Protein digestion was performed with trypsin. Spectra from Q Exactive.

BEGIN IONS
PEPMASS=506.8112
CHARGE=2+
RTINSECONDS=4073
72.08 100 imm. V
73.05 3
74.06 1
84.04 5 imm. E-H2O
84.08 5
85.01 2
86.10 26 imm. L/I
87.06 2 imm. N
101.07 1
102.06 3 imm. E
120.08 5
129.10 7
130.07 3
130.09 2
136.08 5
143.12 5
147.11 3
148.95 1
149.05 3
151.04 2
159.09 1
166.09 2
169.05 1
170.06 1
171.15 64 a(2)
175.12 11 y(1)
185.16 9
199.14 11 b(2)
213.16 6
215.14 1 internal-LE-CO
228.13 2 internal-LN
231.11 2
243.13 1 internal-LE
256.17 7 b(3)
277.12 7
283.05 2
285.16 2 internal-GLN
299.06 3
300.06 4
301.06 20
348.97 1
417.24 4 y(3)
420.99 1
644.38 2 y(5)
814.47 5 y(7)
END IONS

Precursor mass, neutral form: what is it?
1011.608 Da; that is (m/z − 1.00728) times 2.

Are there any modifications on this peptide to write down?
No modification to report.

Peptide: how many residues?
9 amino acid residues.

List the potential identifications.
#1 VVGLNILER	95%